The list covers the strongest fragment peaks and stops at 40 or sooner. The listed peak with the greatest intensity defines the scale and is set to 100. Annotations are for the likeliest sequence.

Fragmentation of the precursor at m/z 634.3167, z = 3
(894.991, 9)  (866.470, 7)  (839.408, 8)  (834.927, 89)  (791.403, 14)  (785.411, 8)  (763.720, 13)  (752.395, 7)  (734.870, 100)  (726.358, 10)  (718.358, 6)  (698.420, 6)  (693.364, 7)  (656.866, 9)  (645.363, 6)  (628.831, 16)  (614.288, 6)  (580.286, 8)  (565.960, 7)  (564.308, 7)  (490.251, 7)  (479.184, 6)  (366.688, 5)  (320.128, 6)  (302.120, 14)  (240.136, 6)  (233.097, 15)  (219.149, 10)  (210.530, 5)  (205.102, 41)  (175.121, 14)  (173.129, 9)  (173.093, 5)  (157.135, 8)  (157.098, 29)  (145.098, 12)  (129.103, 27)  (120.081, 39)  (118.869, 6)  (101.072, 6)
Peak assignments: 175.121 y1, 614.288 y4, 564.308 y8²⁺, 628.831 y9²⁺, 734.870 y11²⁺, 791.403 y12²⁺, 834.927 y13²⁺, 233.097 b2, 320.128 b3, 752.395 y5-H2O, 866.470 y6-NH3, 726.358 y11-NH3²⁺, 302.120 b3-H2O, 205.102 a2, 120.081 F immonium
Leading candidate: TMSLPDELMIRYFER
Reliability: very strong
Also possible: none
Modifications: none
Formula: C84H133N21O25S2
Intensity explained: 63%
Bond coverage: 7 of 14
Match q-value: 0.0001
Protein: Tyrosine--tRNA ligase (tyrS, A0A8S0XV30)
Position in protein: 309-323
Protein's organism: Acididesulfobacillus acetoxydans
Precursor neutral mass: 1899.928 Da

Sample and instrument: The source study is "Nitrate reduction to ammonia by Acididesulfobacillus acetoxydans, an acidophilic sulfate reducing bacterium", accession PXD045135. This sample is of Acididesulfobacillus acetoxydans origin. Sample conditions: strain: DSM 29876; material: cells; medium: anoxic basal medium with glycerol and yeast extract; time: mid-exponential phase; treatment: sulfate as electron acceptor (20 mM sulfate). Digestion: trypsin. Spectra were recorded on Orbitrap Exploris 480 using HCD fragmentation.